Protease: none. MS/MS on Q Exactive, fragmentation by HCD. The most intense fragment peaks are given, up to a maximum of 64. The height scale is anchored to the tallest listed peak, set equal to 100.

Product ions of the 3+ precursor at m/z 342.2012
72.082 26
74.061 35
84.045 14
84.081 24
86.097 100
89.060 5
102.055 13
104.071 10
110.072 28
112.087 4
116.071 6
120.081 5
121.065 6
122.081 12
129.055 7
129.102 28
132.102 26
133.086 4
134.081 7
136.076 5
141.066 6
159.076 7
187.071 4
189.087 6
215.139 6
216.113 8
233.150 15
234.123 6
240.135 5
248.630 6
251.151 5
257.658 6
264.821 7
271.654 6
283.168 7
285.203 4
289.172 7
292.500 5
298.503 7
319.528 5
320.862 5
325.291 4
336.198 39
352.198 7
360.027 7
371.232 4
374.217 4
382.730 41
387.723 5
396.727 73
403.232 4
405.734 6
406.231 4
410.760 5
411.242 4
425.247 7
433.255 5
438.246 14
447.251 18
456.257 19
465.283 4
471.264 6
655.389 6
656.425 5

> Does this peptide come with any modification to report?
No reportable modification.

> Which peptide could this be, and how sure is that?
GERKAIHTL 99%

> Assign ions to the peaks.
74.061 is Imm-T; 84.045 is Imm-E-H2O; 84.081 is Imm-K-NH3; 86.097 is Imm-L/I; 102.055 is Imm-E; 110.072 is Imm-H; 112.087 is Imm-R-NH3; 132.102 is y1; 159.076 is a2; 187.071 is b2; 215.139 is y2-H2O; 233.150 is y2; 251.151 is int(IH); 271.654 is b5(2+); 285.203 is int(RK); 336.198 is precursor-H2O(3+); 352.198 is y3-H2O; 387.723 is b7-H2O(2+); 396.727 is b7(2+); 410.760 is y7-H2O(2+); 438.246 is b8-H2O(2+); 447.251 is b8(2+); 465.283 is y4-H2O; 471.264 is b4; 655.389 is b6